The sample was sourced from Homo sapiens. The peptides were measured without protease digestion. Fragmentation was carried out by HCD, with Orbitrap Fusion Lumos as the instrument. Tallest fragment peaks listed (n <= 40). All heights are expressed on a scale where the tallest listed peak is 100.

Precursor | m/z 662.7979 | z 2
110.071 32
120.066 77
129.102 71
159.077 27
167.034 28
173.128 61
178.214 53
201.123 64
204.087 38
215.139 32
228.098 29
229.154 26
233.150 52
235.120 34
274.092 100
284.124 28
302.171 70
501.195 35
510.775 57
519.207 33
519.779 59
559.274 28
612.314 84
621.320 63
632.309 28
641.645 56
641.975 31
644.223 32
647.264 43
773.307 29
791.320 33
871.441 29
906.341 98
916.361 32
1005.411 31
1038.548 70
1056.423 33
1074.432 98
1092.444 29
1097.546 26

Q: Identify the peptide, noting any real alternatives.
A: ASSDSAQGSDVSLT, 99%

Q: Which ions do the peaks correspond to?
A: b10 = 906.341 | b12-H2O = 1074.432 | y1 = 120.066 | y3-H2O = 302.171 | internal SL = 201.123 | internal SL-CO = 173.128 | y2 = 233.150 | b7 = 647.264 | b6-H2O = 501.195 | b6 = 519.207 | b9 = 791.320 | y2-H2O = 215.139 | b11 = 1005.411 | b3-H2O = 228.098 | b12 = 1092.444 | b9-H2O = 773.307 | b2 = 159.077